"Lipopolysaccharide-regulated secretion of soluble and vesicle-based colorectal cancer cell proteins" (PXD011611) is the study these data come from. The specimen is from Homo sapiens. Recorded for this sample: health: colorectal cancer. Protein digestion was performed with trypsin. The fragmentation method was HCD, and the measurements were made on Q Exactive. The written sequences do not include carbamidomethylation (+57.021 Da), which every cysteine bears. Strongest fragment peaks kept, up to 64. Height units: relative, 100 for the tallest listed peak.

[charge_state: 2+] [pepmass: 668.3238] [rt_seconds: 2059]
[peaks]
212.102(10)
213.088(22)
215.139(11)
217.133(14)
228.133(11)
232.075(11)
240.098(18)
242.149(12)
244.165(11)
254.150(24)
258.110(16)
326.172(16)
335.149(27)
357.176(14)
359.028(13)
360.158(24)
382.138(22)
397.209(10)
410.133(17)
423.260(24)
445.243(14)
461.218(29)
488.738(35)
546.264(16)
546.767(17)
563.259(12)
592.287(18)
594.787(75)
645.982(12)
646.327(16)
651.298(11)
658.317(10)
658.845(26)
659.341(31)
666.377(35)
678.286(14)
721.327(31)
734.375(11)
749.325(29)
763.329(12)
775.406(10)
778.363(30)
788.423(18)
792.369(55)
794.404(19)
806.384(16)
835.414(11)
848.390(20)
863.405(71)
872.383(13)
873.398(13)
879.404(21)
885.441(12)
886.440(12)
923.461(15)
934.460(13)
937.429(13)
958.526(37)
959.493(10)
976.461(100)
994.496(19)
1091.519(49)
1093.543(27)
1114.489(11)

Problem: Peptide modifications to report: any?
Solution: No reportable modification.

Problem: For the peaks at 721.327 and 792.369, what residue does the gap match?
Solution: The gap amounts to 71.042; the matching residue is alanine (A) at residue mass 71.037.

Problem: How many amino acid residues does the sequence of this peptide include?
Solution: 11 residues in total.

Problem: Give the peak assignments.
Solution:
y2 +CR 335.149
y4 +KE 592.287
y5 +E 721.327
y6 +A 792.369
y7 +A 863.405
y9 +DL 1091.519
y9^2 546.264
y10^2 +P 594.787
b3 +FPD 360.158
a2 217.133
internal-PDL 326.172
internal-PDLA 397.209
y9^2 13C 546.767

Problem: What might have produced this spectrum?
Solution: FPDLAAEKECR 99%

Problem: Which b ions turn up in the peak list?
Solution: b3.

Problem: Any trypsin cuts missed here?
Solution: 1: after K8.

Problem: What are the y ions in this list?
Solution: y2, y4, y5, y6, y7, y9 and y10.

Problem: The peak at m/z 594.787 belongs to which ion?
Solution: The peak at m/z 594.787 is assigned to y10^2, which represents the last 10 residues (PDLAAEKECR), charge 2+.